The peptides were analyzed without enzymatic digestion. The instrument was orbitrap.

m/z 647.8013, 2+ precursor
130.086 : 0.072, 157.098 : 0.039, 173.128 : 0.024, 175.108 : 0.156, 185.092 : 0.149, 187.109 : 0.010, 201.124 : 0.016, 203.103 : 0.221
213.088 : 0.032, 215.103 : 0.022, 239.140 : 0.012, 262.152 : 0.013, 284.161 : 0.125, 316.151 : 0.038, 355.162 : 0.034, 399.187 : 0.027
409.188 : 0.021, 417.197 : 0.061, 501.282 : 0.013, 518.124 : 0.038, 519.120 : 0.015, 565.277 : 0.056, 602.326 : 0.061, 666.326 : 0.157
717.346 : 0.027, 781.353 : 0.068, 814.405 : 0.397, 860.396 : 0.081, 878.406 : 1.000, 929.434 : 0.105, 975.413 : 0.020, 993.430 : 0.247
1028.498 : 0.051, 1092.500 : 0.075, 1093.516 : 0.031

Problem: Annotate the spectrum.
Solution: 262.152 [y2 +SR], 409.188 [y3 +M(ox)], 565.277 [y5 +GV], 666.326 [y6 +T], 781.353 [y7 +D], 878.406 [y8 +P], 993.430 [y9 +D], 1092.500 [y10 +V], 203.103 [b2 +TT], 417.197 [b4 +VD], 501.282 [y5-CH4SO], 602.326 [y6-CH4SO], 814.405 [y8-CH4SO], 860.396 [y8-H2O], 929.434 [y9-CH4SO], 975.413 [y9-H2O], 1028.498 [y10-CH4SO], 185.092 [b2-H2O], 284.161 [b3-H2O], 399.187 [b4-H2O], 175.108 [a2], 157.098 [internal GV], 173.128 [internal TV-CO], 187.109 [internal VD-CO], 201.124 [internal TV], 213.088 [internal DP], 215.103 [internal VD], 316.151 [internal TVD]

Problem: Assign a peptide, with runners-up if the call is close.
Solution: TTVDPDTGVM(ox)SR (0.99)

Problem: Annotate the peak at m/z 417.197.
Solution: m/z 417.197 corresponds to b4, i.e. the first 4 residues (TTVD), charge 1+.

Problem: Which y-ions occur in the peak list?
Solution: y2, y3, y5, y6, y7, y8, y9 and y10.

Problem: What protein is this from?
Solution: Mitochondrial amidoxime-reducing component 1 (MTARC1, Q5VT66), residues 276 to 287.